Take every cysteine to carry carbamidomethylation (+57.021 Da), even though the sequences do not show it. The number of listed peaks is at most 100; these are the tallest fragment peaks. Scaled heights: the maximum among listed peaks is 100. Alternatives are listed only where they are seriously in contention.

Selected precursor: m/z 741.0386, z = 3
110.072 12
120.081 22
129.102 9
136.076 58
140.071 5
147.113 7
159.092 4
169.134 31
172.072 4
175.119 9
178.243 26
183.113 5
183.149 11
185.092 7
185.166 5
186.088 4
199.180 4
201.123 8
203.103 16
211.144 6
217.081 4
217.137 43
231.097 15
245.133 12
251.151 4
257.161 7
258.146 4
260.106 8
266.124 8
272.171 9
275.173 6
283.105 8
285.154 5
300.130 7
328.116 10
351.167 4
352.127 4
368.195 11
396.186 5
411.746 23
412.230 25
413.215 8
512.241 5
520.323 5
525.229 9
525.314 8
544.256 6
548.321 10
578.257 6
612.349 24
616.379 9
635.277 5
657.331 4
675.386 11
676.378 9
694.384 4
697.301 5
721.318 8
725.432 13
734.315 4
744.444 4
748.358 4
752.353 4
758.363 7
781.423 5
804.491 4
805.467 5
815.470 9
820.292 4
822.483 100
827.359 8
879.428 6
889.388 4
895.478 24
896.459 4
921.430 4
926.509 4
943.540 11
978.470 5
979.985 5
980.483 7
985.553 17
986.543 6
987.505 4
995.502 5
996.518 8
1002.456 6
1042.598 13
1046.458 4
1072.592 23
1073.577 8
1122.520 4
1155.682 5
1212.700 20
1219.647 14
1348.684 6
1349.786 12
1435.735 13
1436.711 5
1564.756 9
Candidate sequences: {"IMQGNIESEFSYPLSLHQK": 0.99}
Formula: C99H153N25O31S
Monoisotopic mass: 2220.0885 Da
Intensity explained: 57%
Cleavages seen: 16 of 18
Termini: one end was not made by the enzyme
Interpreted peaks: 147.11 = y1 +K, 275.17 = y2 +Q, 412.23 = y3 +H, 525.31 = y4 +L, 612.35 = y5 +S, 725.43 = y6 +L, 822.48 = y7 +P, 411.75 = y7^2+, 985.55 = y8 +Y, 1072.59 = y9 +S, 1219.65 = y10 +F, 1348.68 = y11 +E, 1435.74 = y12 +S, 1564.76 = y13 +E, 896.46 = y15^2+ +NI, 245.13 = b2 +IM, 544.26 = b5 +QGN, 657.33 = b6 +I, 1002.46 = b9 +ESE, 129.10 = y1-H2O, 257.16 = y2-H2O, 258.15 = y2-NH3, 805.47 = y7-NH3, 979.99 = y17-H2O^2+, 980.48 = y17-NH3^2+, 217.14 = a2, 172.07 = int. GN, 183.11 = int. LS-H2O, 183.15 = int. PL-CO, 186.09 = int. QG, 201.12 = int. LS, 211.14 = int. PL, 217.08 = int. ES, 251.15 = int. LH, 260.11 = int. MQ, 266.12 = int. HQ, 285.15 = int. GNI, 300.13 = int. QGN, 413.22 = int. QGNI, 548.32 = int. PLSLH, 676.38 = int. PLSLHQ, 110.07 = imm H, 120.08 = imm F, 136.08 = imm Y

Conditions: Sampled organism(s): Moorella thermoacetica ATCC 39073. Experimental condition: strain: ATCC 39073. The proteins were cleaved with trypsin. The instrument in this experiment was Orbitrap Fusion Lumos; ions were fragmented by HCD.